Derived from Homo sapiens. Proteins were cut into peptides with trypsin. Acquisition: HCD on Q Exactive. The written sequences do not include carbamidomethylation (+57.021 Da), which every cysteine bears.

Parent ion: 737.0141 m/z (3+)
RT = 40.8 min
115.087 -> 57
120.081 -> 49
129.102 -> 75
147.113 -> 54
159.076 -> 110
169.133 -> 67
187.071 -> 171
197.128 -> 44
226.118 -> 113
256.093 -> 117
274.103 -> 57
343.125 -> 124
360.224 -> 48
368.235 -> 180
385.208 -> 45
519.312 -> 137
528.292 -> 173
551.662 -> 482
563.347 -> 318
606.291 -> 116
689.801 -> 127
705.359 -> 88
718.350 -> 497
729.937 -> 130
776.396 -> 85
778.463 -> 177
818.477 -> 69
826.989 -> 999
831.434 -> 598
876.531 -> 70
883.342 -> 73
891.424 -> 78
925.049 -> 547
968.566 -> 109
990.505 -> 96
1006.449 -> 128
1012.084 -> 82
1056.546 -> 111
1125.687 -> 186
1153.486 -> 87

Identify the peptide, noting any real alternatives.
VFRAEDLPQM[Oxidation]DDAVMDNVK, 0.99

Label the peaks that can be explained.
120.081 = imm. F | 129.102 = y1-H2O | 147.113 = y1 | 360.224 = y3 | 606.291 = y5 | 689.801 = y12++ | 705.359 = y6 | 718.350 = b6 | 776.396 = y7 | 831.434 = b7 | 891.424 = y8 | 1006.449 = y9 | 1056.546 = b9 | 1153.486 = y10

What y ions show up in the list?
y1, y3, y5, y6, y7, y8, y9, y10 and y12.